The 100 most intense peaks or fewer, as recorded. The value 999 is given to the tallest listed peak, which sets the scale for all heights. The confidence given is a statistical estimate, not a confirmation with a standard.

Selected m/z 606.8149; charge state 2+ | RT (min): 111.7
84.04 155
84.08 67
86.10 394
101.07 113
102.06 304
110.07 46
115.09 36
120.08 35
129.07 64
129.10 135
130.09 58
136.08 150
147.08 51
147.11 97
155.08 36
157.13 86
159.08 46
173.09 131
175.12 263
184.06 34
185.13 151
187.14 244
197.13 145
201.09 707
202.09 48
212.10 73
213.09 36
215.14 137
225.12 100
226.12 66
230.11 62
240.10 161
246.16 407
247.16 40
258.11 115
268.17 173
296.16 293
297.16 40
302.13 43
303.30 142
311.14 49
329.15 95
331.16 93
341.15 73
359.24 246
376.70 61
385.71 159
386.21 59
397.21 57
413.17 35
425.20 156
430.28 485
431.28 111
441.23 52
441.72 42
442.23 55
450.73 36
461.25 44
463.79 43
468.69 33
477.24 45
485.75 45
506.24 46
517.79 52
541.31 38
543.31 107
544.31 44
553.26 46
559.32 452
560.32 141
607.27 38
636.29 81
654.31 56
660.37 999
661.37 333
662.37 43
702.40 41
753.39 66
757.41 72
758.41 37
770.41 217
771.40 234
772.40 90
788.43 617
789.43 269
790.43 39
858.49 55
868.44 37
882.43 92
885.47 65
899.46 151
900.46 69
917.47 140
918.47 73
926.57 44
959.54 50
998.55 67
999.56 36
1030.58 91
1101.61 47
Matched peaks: a1 at 84.04, immonium L/I at 86.10, immonium Q at 101.07, immonium E at 102.06, internal LA-CO at 157.13, internal AE-CO at 173.09, y1 at 175.12, internal LA at 185.13, a2 at 197.13, internal AE at 201.09, internal AE iso1 at 202.09, internal QT-H2O at 212.10, b2 at 225.12, internal QT at 230.11, internal EQ-H2O at 240.10, y2 at 246.16, y2 iso1 at 247.16, internal EQ at 258.11, a3 at 268.17, b3 at 296.16, b3 iso1 at 297.16, internal TEA at 302.13, internal AEQ-H2O at 311.14, internal AEQ at 329.15, y3 at 359.24, y7-H2O^2 at 385.71, y7-H2O^2 iso1 at 386.21, a4 at 397.21, b4 at 425.20, y4 at 430.28, y4 iso1 at 431.28, internal LAEQ at 442.23, y8-NH3^2 at 450.73, y9-H2O^2 at 485.75, y5-H2O at 541.31, b5 at 553.26, y5 at 559.32, y5 iso1 at 560.32, b6-H2O at 636.29, b6 at 654.31, y6 at 660.37, y6 iso1 at 661.37, y6 iso2 at 662.37, y7-H2O at 770.41, y7-NH3 at 771.40, y7-NH3 iso1 at 772.40, y7 at 788.43, y7 iso1 at 789.43, y7 iso2 at 790.43, y8-H2O at 899.46, y8-H2O iso1 at 900.46, y8 at 917.47, y8 iso1 at 918.47
Shortlist:
#1 [Gln->pyro-Glu]-QLAEQTEALAR (99%)
Mods: cyclisation to pyroglutamate on the N-terminus
Elemental formula: C51H85N15O19
Bonds covered: 9 of 10
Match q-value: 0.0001
Protein: E3 ubiquitin-protein ligase TRIM35 (Trim35, Q8C006)
Protein positions: 226-236

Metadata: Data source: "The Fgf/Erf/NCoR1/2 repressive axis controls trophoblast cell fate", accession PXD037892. The sample derives from Mus musculus. Conditions of this sample: strain: TSGFP trophoblast stem cell line; material: trophoblast stem cells; genotype: Tbl1x-3xFlag overexpression; treatment: PD0325901; dose: 3 µM; extract: anti-FLAG co-immunoprecipitation of nuclear extract, on-bead digest; method: Q Exactive HF. Digest: trypsin. Fragmentation used: HCD.